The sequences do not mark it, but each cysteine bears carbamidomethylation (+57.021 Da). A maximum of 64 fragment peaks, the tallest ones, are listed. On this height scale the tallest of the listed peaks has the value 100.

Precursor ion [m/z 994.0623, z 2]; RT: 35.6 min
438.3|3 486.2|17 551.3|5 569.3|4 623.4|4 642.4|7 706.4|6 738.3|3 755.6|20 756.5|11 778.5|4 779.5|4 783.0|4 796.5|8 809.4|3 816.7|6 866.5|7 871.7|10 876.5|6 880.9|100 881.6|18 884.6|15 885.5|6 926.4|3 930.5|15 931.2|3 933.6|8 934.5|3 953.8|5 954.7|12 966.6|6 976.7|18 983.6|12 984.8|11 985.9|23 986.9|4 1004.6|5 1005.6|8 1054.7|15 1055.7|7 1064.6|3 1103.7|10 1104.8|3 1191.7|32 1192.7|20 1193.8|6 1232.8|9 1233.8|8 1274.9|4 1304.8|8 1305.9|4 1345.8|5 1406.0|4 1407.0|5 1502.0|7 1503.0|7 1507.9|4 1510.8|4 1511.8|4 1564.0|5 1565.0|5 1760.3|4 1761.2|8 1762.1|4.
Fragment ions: y6 = 486.2 | y7 = 642.4 | y8 = 755.6 | y9 = 884.6 | y10 = 983.6 | y11 = 1054.7 | y12 = 1191.7 | y13 = 1304.8 | y16 = 1564.0 | y18^2+ = 880.9 | b8 = 796.5 | b9 = 933.6 | b10 = 1004.6 | b11 = 1103.7 | b12 = 1232.8 | b13 = 1345.8 | b14 = 1502.0 | y9-18 = 866.5 | y10-17 = 966.6 | y18-18^2+ = 871.7 | b8-18 = 778.5 | b8-17 = 779.5 | a10 = 976.7 | y8 M+1 = 756.5 | y9 M+1 = 885.5 | b9 M+1 = 934.5 | y11 M+1 = 1055.7 | b11 M+1 = 1104.8 | y12 M+1 = 1192.7 | b12 M+1 = 1233.8 | y13 M+1 = 1305.9 | b14 M+1 = 1503.0 | y16 M+1 = 1565.0
Likeliest peptide: NIPVGTTIHAVELRPGGGAK 99%
Modified residues: none; Formula: C87H147N27O26; Theoretical neutral mass: 1986.1011 Da; Explained intensity: 67%; Bond coverage: 10 of 19; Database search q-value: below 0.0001

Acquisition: The specimen is from Cutibacterium granulosum DSM 20700. Proteins were digested with trypsin. Data were collected with CID fragmentation on Orbitrap Fusion Lumos. Fragment masses are of low resolution, good to about 0.5 m/z.